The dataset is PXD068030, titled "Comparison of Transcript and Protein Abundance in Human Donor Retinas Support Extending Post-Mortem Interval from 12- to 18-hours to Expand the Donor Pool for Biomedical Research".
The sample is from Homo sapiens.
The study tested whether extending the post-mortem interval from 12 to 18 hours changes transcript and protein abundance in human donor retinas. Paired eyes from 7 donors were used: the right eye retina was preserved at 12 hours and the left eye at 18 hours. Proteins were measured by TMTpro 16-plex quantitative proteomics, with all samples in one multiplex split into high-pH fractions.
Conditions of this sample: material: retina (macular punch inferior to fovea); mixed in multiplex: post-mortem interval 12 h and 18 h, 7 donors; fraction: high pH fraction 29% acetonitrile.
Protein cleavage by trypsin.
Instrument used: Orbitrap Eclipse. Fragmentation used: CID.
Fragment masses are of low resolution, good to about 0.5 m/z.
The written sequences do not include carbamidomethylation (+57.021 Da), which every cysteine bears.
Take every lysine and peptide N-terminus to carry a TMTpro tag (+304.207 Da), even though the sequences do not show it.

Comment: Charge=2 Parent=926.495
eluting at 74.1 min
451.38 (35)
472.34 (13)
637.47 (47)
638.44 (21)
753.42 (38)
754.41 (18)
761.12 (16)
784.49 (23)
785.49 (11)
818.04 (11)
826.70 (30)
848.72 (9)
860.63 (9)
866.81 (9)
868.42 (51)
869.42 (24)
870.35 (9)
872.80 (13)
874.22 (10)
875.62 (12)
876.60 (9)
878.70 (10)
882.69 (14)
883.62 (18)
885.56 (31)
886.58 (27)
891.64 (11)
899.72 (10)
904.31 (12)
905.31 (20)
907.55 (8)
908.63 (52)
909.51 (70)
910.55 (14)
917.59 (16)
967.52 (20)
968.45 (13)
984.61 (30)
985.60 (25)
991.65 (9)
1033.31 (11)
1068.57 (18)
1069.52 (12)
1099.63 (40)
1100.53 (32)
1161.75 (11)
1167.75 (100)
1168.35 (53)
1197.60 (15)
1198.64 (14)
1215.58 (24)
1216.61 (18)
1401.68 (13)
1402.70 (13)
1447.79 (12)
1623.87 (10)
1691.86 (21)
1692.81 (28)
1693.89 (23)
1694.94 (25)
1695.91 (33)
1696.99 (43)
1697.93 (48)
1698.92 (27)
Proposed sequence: TMTDDVTFWK (0.99)
Calculated mass: 1850.9734 Da | Bond coverage: 6 of 9 | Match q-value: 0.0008 | Organism: Homo sapiens
Peak identities: 868.42 is b5 | 637.47 is y2 | 1099.63 is y6 | 753.42 is b4 | 451.38 is y1 | 1100.53 is y6 isotope | 885.56 is y4 | 984.61 is y5 | 869.42 is b5 isotope | 1215.58 is b8 | 784.49 is y3 | 967.52 is b6 | 1068.57 is b7 | 1216.61 is b8 isotope | 754.41 is b4 isotope | 917.59 is parent-18^2+ | 1197.60 is b8-18 or y7-17 | 968.45 is b6 isotope | 1401.68 is b9 | 1402.70 is b9 isotope | 1069.52 is b7 isotope | 785.49 is y3 isotope